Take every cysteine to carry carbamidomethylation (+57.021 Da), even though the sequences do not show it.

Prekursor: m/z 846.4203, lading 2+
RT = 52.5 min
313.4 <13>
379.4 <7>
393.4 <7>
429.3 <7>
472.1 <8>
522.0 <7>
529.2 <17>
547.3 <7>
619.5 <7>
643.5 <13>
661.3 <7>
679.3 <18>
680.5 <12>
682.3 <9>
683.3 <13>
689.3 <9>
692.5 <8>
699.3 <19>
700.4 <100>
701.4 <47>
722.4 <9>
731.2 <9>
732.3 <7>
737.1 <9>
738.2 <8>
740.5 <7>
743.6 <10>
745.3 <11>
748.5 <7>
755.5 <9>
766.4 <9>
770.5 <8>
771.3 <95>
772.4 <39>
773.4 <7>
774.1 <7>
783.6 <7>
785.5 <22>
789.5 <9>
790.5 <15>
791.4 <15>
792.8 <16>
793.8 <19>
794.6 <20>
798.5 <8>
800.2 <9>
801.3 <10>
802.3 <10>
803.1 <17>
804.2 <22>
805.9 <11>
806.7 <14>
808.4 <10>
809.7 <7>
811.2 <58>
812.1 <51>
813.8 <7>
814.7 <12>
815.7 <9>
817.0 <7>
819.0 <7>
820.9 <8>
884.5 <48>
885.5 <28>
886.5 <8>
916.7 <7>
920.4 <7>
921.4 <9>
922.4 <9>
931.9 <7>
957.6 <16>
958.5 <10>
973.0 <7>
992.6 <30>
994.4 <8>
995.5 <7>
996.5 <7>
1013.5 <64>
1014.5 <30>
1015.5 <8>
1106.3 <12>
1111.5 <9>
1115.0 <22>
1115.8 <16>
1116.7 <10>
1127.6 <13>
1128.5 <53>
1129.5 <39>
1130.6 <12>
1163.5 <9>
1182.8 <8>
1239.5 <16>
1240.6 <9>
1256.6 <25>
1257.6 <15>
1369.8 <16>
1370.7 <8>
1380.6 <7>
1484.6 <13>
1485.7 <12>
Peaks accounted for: {"y4": 529.2, "y6 +GN": 700.4, "y7 +A": 771.3, "y8 +L": 884.5, "y9 +E": 1013.5, "y10 +D": 1128.5, "y11 +Q": 1256.6, "y12 +L": 1369.8, "y13 +D": 1484.6, "y14(2+) +K[+8.0142]": 811.2, "b6": 679.3, "b7 +E": 808.4, "b8 +L": 921.4, "b9 +A": 992.6, "b11 +GN": 1163.5, "y6-18": 682.3, "y6-17": 683.3, "y9-17": 996.5, "y10-17": 1111.5, "b5-17": 547.3, "b6-18": 661.3, "b7-17": 791.4, "y6 13C": 701.4, "y7 13C": 772.4, "y8 13C": 885.5, "y9 13C": 1014.5, "y10 13C": 1129.5, "y11 13C": 1257.6, "y12 13C": 1370.7, "y13 13C": 1485.7}
Peptide: AK[+8.0142]DLQDELAGNSEQR[+10.0083]
ID confidence: 0.99
Modifications: a heavy SILAC label on K2 and a heavy SILAC label on R15; Calculated mass: 1690.8241 Da; Error: +1.1 ppm; Intensity explained: 53%; Cleavages seen: 10 of 14; From protein: Structural maintenance of chromosomes protein 3 (SMC3, Q9UQE7); Location: 309-323; Organism: Homo sapiens; Measured neutral mass: 1690.826 Da; Stretches of unproven order: G10-N11, S12-R15

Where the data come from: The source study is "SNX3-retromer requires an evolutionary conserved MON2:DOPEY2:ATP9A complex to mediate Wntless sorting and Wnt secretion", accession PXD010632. Sample origin: Homo sapiens. Sample conditions: strain: RPE-1; material: cell lysate; extract: GFP nanotrap immunoprecipitation; silac channels: GFP (light), GFP-SNX3 (medium), GFP-SNX12 (heavy). Protease used: trypsin. Mass spectrometer LTQ Orbitrap Velos, fragmentation CID. Fragment tolerance: 0.5 m/z.